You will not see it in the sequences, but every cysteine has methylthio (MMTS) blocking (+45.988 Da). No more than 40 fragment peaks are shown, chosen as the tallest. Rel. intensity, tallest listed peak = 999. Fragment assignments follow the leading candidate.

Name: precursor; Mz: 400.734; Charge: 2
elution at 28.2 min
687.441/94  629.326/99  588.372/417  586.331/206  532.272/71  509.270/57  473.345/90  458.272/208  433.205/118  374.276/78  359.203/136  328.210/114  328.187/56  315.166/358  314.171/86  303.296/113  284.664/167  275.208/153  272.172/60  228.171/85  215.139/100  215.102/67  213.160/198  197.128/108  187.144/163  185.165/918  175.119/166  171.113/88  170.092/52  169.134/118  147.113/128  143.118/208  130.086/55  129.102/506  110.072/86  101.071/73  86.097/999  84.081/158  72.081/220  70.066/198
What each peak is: 175.12 = y1, 272.17 = y2, 359.20 = y3, 458.27 = y4, 586.33 = y5, 215.14 = b2, 284.66 = y5-H2O^2, 197.13 = b2-H2O, 187.14 = a2, 315.17 = internal QVS, 70.07 = P immonium, 72.08 = V immonium, 86.10 = L/I immonium, 101.07 = Q immonium
Likeliest peptide: LTQVSPR
Match probability: 0.99
Monoisotopic mass: 799.4552 Da
Share of listed intensity explained: 43%
Bonds covered: 5 of 6
Order not shown by the fragments: L1-T2
Another precursor seems to contribute: LVDVVKK, charge 2, m/z 400.77; its peaks: 147.11 = y1, 213.16 = b2, 275.21 = y2, 328.19 = b3, 374.28 = y3, 473.35 = y4, 588.37 = y5, 687.44 = y6

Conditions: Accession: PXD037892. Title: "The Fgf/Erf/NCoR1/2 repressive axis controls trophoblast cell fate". The sample is from Mus musculus. The sample: strain: TSGFP trophoblast stem cell line; material: trophoblast stem cells; genotype: Tbl1x-3xFlag overexpression; treatment: PD0325901; dose: 3 µM; extract: anti-FLAG co-immunoprecipitation of nuclear extract, on-bead digest; method: Q Exactive HF. Digestion protease: trypsin. Acquired with HCD fragmentation.